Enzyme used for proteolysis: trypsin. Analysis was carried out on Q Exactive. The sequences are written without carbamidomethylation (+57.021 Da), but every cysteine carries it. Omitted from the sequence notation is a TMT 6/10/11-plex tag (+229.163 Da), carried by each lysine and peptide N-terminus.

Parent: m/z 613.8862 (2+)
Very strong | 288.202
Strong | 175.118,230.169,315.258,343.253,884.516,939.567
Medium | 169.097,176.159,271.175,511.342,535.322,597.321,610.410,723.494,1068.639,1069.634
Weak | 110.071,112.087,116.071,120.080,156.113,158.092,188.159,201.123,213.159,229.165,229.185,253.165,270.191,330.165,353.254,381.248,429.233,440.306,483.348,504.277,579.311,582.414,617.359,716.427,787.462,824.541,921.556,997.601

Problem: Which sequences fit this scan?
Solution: LPAVLTDIR (almost certain, 99%)

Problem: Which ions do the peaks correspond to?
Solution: imm. R-17 (112.09); y1-17 (158.09); int PA (169.10); y1 (175.12); int VL (213.16); whole tag (230.17); y2-18 (270.19); y2-17 (271.18); y2 (288.20); a1 (315.26); int LTD (330.17); b1 (343.25); int PAVL (381.25); int VLTD (429.23); b2 (440.31); a3 (483.35); y4 (504.28); b3 (511.34); a4 (582.41); int PAVLTD (597.32); b4 (610.41); y5 (617.36); y6 (716.43); b5 (723.49); y7 (787.46); b6 (824.54); y8 (884.52); b7-18 (921.56); b7 (939.57)

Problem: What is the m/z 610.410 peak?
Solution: m/z 610.410 is b4: the first 4 residues (LPAV), charge 1+.